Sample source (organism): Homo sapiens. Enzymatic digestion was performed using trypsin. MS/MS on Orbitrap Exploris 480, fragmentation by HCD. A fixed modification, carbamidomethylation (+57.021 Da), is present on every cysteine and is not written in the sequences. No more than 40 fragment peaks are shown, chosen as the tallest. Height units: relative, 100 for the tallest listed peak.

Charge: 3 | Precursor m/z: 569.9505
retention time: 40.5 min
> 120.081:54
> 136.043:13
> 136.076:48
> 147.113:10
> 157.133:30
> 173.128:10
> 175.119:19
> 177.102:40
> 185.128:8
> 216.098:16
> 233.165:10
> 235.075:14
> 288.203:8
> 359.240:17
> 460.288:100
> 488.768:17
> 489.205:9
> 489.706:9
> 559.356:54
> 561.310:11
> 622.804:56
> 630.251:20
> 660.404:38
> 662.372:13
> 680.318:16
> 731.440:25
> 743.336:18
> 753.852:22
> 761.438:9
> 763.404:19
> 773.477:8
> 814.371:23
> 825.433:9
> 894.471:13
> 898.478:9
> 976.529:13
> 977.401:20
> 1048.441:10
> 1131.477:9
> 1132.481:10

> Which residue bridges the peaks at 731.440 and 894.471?
It works out to 163.031, which fits methionine (M) with dioxidation (residue mass 163.030).

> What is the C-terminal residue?
Arginine (R)

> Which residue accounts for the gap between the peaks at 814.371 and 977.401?
Observed difference: 163.030. Matching residue: methionine (M) with dioxidation. Residue mass: 163.030.

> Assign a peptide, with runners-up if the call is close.
FSHEEIAM[Dioxidation]ATVTALR
Confidence: 90%
Alternative assignments: none found

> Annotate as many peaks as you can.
{"y1": 175.12, "y2": 288.20, "y3": 359.24, "y4": 460.29, "y5": 559.36, "y6": 660.40, "y7": 731.44, "y8": 894.47, "b5": 630.25, "b6": 743.34, "b7": 814.37, "b8": 977.40, "b8^2+": 489.21, "b9": 1048.44, "b10-H2O": 1131.48, "internal IA-CO": 157.13, "internal IA": 185.13, "internal AM[Dioxidation]": 235.08, "F immonium": 120.08, "b8^2+ M+1": 489.71, "b10-H2O M+1": 1132.48}

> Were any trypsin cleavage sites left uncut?
No site was missed.

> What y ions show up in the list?
y1, y2, y3, y4, y5, y6, y7 and y8.

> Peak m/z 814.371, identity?
The peak at m/z 814.371 comes from b7, that is, the first 7 residues (FSHEEIA), charge 1+.